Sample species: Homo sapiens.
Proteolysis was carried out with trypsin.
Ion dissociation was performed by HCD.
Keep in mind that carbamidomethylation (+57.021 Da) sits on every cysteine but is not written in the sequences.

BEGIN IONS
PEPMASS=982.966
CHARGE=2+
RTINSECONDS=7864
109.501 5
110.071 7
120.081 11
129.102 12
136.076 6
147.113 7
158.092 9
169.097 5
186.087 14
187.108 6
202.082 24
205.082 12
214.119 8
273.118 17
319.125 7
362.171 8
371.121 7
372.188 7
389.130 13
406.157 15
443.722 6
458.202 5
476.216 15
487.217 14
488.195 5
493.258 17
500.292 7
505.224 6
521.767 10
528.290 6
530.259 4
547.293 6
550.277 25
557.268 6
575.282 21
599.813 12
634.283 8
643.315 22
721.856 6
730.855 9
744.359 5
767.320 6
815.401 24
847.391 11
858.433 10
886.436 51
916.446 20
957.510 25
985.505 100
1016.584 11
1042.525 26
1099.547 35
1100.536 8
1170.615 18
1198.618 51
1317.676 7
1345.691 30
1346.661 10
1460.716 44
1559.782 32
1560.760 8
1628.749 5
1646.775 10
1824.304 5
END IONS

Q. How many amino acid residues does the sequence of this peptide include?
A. The peptide has 21 residues.

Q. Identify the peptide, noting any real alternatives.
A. RGTGGVDTAAVGGVFDVSNAD
Confidence in the match: 99%
Next best: none

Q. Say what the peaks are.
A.
ion	m/z
y2	205.08
y3	319.13
y4	406.16
y5	505.22
y7	767.32
b6	528.29
b7	643.32
b8	744.36
b9	815.40
b10	886.44
b10 2+	443.72
b11	985.51
b11 2+	493.26
b12	1042.53
b12 2+	521.77
b13	1099.55
b13 2+	550.28
b14	1198.62
b14 2+	599.81
b15	1345.69
b16	1460.72
b16 2+	730.86
b17	1559.78
b20 2+	916.45
y4-NH3	389.13
y5-H2O	487.22
y5-NH3	488.20
b16-H2O 2+	721.86
a6	500.29
a11	957.51
a14	1170.62
internal-NA-CO	158.09
internal-VS-H2O	169.10
internal-NA	186.09
internal-VS	187.11
internal-SN	202.08
internal-GGV	214.12
internal-SNA	273.12
internal-VFD	362.17
internal-VSNA	372.19
F immonium	120.08

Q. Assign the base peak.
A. That peak, m/z 985.505, is b11: the first 11 residues (RGTGGVDTAAV), charge 1+.

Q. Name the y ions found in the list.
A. y2, y3, y4, y5 and y7.